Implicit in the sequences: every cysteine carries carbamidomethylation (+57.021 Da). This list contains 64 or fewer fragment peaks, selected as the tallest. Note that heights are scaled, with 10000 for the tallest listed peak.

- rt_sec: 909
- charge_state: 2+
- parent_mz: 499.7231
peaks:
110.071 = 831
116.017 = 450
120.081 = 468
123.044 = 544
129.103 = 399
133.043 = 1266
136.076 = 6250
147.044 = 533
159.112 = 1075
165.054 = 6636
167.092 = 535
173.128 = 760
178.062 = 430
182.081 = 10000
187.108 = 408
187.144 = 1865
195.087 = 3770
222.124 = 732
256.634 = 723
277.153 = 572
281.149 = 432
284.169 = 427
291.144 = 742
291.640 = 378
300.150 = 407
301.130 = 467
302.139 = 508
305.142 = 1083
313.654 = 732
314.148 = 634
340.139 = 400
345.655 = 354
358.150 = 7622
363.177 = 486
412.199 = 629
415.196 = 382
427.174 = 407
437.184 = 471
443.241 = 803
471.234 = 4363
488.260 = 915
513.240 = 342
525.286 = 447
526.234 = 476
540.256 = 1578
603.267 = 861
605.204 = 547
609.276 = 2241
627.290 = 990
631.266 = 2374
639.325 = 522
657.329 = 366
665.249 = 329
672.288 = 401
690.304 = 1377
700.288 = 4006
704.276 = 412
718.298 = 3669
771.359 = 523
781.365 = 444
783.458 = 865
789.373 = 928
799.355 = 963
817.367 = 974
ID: GHYLCSVY, 0.99
Share of listed intensity explained: 63% | Bond coverage: 6 of 7 | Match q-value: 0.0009 | Source protein: Dehydrogenase/reductase SDR family member 1 (Dhrs1, Q99L04) | Taxon: Mus musculus | Measured neutral mass: 997.432 Da | Stretches of unproven order: G1-H2
Explained peaks:
m/z 182.081: y1
m/z 358.150: b3
m/z 136.076: imm. Y
m/z 471.234: b4
m/z 700.288: b6-H2O
m/z 195.087: b2
m/z 718.298: b6
m/z 631.266: b5
m/z 690.304: a6
m/z 133.043: imm. C(cam)
m/z 159.112: internal SV-CO
m/z 817.367: b7
m/z 799.355: b7-H2O
m/z 789.373: a7
m/z 603.267: a5
m/z 110.071: imm. H
m/z 443.241: a4
m/z 277.153: internal YL
m/z 167.092: a2
m/z 437.184: internal YLC
m/z 301.130: internal HY
m/z 281.149: y2
m/z 187.108: internal SV
m/z 340.139: b3-H2O

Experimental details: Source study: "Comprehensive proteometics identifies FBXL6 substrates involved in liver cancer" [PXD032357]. Organism of origin: Mus musculus. Sample details: material: liver tissue; health: tumour-adjacent tissue. For digestion, trypsin was used. Acquisition details: instrument Orbitrap Fusion, fragmentation HCD.